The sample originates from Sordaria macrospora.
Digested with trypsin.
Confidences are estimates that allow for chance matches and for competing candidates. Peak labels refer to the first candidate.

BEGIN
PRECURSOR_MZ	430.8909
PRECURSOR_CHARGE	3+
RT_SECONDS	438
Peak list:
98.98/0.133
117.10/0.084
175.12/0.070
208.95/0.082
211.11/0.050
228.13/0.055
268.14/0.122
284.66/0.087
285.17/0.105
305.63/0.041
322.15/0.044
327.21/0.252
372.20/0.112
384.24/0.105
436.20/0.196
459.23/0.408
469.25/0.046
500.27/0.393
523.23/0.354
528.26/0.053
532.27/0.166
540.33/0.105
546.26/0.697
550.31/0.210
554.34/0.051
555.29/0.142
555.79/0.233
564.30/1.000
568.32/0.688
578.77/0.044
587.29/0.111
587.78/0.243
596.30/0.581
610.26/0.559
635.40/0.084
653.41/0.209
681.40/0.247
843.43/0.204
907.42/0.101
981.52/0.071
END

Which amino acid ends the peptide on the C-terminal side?
Arginine (R)

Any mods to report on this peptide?
Yes. Modification list: oxidation on M10.

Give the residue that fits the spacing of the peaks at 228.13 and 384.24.
Gap: 156.11 | Match: arginine (R) | Residue mass: 156.10

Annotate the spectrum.
y(1) +R = 175.12, y(2) +M[+15.9949] = 322.15, y(3) +N = 436.20, y(4) +S = 523.23, y(5) +S = 610.26, y(5)^2+ = 305.63, y(8) +PSL = 907.42, y(9)^2+ +R = 532.27, y(10)^2+ +Q = 596.30, b(2) +VQ = 228.13, b(3) +R = 384.24, b(5) +PS = 568.32, b(5)^2+ = 284.66, b(6) +L = 681.40, y(3)-CH4SO = 372.20, y(4)-CH4SO = 459.23, y(5)-CH4SO = 546.26, y(8)-CH4SO = 843.43, y(9)-CH4SO^2+ = 500.27, y(10)-CH4SO^2+ = 564.30, y(10)-H2O^2+ = 587.29, y(10)-NH3^2+ = 587.78, b(2)-NH3 = 211.11, b(5)-H2O = 550.31, a(5) = 540.33, a(6) = 653.41, int. QR = 285.17, int. QRPS = 469.25

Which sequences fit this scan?
VQRPSLSSNM[+15.9949]R (99%)

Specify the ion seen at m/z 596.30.
m/z 596.30 is labelled y(10)^2+, which refers to the last 10 residues (QRPSLSSNMR), charge 2+.